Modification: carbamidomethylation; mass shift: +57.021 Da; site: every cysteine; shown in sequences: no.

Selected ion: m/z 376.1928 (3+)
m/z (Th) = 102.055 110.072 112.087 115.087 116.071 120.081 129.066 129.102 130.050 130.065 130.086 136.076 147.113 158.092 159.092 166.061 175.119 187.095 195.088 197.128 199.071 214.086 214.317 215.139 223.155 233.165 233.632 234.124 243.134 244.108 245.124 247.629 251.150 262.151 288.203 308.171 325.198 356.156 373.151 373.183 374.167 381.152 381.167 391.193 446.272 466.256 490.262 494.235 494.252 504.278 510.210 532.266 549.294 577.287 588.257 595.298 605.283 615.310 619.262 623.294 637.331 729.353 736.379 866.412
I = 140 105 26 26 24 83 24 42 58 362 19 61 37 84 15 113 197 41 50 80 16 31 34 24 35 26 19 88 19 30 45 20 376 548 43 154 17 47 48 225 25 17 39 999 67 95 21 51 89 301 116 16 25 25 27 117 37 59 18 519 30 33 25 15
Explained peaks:
| m/z | ion |
|---|---|
| 175.12 | y1 +R |
| 262.15 | y2 +S |
| 391.19 | y3 +E |
| 504.28 | y4 +I |
| 251.15 | b2 +IH |
| 308.17 | b3 +G |
| 494.25 | b4 +W |
| 247.63 | b4²⁺ |
| 623.29 | b5 +E |
| 736.38 | b6 +I |
| 158.09 | y1-NH3 |
| 245.12 | y2-NH3 |
| 373.18 | y3-H2O |
| 374.17 | y3-NH3 |
| 187.10 | y3-H2O²⁺ |
| 615.31 | y5-H2O |
| 605.28 | b5-H2O |
| 223.16 | a2 |
| 466.26 | a4 |
| 595.30 | a5 |
| 195.09 | internal HG |
| 215.14 | internal EI-CO |
| 243.13 | internal EI |
| 244.11 | internal GW |
| 373.15 | internal GWE |
| 381.17 | internal HGW |
| 510.21 | internal HGWE |
| 102.06 | imm. E |
| 110.07 | imm. H |
| 112.09 | imm. R-NH3 |
| 159.09 | imm. W |
Match: IHGWEIESR 99%
Formula: C50H75N15O15
Precursor mass error: -0.1 ppm
Matched intensity: 74%
Cleavages seen: 7 of 8
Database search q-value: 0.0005
Neutral mass: 1125.557 Da

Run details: Taxonomy: Nicotiana benthamiana. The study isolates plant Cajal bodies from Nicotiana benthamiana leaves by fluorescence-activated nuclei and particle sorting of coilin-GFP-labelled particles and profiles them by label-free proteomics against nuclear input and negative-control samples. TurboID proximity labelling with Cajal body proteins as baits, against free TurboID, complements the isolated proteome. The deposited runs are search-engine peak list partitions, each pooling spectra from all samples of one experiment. Experimental condition: material: leaf; extract: streptavidin-enriched biotinylated proteins; treatment: biotin labelling; method: Q Exactive HF, top7; pooled peak list. The enzyme used for digestion was trypsin. Fragments with a clear isotope pattern were recalculated as singly charged ions.